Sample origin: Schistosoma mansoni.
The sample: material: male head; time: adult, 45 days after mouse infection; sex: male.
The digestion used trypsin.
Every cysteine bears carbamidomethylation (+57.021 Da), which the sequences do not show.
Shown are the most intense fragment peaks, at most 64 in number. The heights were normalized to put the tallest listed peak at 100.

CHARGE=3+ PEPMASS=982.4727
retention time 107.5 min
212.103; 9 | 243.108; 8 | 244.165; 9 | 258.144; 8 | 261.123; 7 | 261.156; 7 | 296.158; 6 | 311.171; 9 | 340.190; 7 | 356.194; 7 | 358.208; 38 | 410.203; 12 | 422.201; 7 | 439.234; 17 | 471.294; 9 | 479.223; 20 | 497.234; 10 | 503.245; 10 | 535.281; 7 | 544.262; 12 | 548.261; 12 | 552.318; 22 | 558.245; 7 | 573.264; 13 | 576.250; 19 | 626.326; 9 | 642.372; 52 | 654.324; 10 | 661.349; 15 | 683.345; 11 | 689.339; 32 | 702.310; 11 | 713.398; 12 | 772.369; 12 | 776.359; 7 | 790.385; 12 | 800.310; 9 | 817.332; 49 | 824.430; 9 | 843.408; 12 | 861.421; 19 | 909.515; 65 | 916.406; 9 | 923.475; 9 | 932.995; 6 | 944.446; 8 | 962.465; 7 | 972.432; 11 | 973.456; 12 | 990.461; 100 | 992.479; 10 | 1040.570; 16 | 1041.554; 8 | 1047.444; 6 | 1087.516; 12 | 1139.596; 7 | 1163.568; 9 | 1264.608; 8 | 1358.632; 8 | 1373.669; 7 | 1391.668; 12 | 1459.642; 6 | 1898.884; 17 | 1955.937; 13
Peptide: VDHSHITAEPPTNYEDVMPVNQLPNK
Est. probability: 0.90
Mods: none
Elemental formula: C128H197N35O43S
Theoretical neutral mass: 2944.4025 Da
Error: -2.1 ppm
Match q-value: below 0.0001
Protein's organism: Schistosoma mansoni
Measured neutral mass: 2944.396 Da
Peak assignments: 261.156 -> y2, 358.208 -> y3, 471.294 -> y4, 713.398 -> y6, 909.515 -> y8, 1955.937 -> y17, 576.250 -> b5, 689.339 -> b6, 790.385 -> b7, 861.421 -> b8, 990.461 -> b9, 1087.516 -> b10, 544.262 -> b10++, 683.345 -> y12-H2O++, 558.245 -> b5-H2O, 772.369 -> b7-H2O, 843.408 -> b8-H2O, 548.261 -> a5, 962.465 -> a9, 212.103 -> int(PN), 243.108 -> int(NQ), 296.158 -> int(PPT), 311.171 -> int(PVN), 356.194 -> int(NQL), 410.203 -> int(PPTN), 573.264 -> int(PPTNY), 702.310 -> int(PPTNYE)